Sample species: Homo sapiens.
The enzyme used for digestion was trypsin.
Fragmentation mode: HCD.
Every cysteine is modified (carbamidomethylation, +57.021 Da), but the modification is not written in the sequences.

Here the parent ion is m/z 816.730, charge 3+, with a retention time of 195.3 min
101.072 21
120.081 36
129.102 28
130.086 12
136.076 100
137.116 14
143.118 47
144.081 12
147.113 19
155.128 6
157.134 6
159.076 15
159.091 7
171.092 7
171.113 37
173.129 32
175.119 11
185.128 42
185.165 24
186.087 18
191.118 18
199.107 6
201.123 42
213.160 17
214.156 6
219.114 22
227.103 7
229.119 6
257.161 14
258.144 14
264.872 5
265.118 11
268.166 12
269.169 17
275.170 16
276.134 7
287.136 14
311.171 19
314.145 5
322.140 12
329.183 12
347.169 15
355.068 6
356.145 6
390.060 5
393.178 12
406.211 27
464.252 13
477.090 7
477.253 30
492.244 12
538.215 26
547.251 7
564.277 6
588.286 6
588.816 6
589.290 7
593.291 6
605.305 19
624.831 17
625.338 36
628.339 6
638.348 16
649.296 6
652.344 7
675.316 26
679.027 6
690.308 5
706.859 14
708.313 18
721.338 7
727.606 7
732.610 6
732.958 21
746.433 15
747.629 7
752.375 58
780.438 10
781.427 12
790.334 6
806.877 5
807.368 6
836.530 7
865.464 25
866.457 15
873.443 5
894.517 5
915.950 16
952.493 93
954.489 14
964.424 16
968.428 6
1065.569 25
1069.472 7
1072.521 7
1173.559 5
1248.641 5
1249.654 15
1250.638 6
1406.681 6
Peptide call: AVTGYTDPYTGQ[+0.9840]QISLFQAMQK
Estimated confidence: possible, 55%
Runners-up: AVTGYTDPYTGQQ[+0.9840]ISLFQAMQK (possible, 40%); AVTGYTDPYTGQQISLFQAMQK via the M+1 peak (unlikely, 5%)
From protein: Epiplakin (EPPK1, P58107)
Observed mass: 2447.168 Da
Identified fragments (best match): 101.072 -> imm(Q), 120.081 -> imm(F), 129.102 -> y1-H2O, 130.086 -> y1-NH3, 136.076 -> imm(Y), 143.118 -> a2, 147.113 -> y1, 159.076 -> int(TG), 171.113 -> b2, 173.129 -> int(VT-CO), 201.123 -> int(VT), 257.161 -> y2-H2O, 258.144 -> y2-NH3, 265.118 -> int(YT), 275.170 -> y2, 276.134 -> int(FQ), 311.171 -> b4-H2O, 322.140 -> int(TGY), 329.183 -> b4, 347.169 -> int(FQA), 406.211 -> y3, 464.252 -> a5, 477.253 -> y4, 492.244 -> b5, 588.286 -> y5-NH3, 588.816 -> y10-NH3++, 593.291 -> b6, 605.305 -> y5, 690.308 -> b7-H2O, 708.313 -> b7, 752.375 -> y6, 865.464 -> y7, 952.493 -> y8, 968.428 -> b9, 1065.569 -> y9, 1069.472 -> b10